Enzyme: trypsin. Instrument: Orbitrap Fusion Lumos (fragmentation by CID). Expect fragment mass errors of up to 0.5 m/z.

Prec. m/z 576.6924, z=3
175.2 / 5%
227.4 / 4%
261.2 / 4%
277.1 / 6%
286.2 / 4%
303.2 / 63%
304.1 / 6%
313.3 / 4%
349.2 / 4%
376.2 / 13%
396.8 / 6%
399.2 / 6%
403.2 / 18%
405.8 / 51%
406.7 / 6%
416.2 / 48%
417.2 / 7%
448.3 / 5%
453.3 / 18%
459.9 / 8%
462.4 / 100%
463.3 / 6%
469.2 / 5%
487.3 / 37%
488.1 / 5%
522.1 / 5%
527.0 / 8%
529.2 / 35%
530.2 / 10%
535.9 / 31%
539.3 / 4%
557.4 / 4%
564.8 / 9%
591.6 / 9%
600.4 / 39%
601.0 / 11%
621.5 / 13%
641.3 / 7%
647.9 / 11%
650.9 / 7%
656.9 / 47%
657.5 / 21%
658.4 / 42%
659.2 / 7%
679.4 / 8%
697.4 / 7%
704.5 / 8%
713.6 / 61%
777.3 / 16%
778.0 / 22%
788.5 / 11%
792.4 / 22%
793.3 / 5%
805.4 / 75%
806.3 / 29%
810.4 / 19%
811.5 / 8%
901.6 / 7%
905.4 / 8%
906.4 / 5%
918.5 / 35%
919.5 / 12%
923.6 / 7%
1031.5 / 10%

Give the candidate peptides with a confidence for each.
#1 EK(tmt)PLLIFEILQR 0.99

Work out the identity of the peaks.
m/z 175.2: y1+
m/z 286.2: y2-NH3+
m/z 303.2: y2+
m/z 349.2: b4++
m/z 399.2: y3-NH3+
m/z 403.2: y6++
m/z 405.8: b5++
m/z 416.2: y3+
m/z 417.2: y3+ M+1
m/z 453.3: b6-H2O++
m/z 459.9: y7++
m/z 462.4: b6++
m/z 469.2: b2-H2O+
m/z 487.3: b2+
m/z 488.1: b2+ M+1
m/z 527.0: b7-H2O++
m/z 529.2: y4+
m/z 530.2: y4+ M+1
m/z 535.9: b7++
m/z 600.4: b8++
m/z 621.5: y10++
m/z 641.3: y5-NH3+
m/z 647.9: b9-H2O++
m/z 656.9: b9++
m/z 658.4: y5+
m/z 659.2: y5+ M+1
m/z 679.4: b4-H2O+
m/z 697.4: b4+
m/z 704.5: b10-H2O++
m/z 713.6: b10++
m/z 778.0: b11++
m/z 792.4: b5-H2O+
m/z 793.3: b5-H2O+ M+1
m/z 805.4: y6+
m/z 806.3: y6+ M+1
m/z 810.4: b5+
m/z 811.5: b5+ M+1
m/z 918.5: y7+
m/z 919.5: y7+ M+1
m/z 923.6: b6+
m/z 1031.5: y8+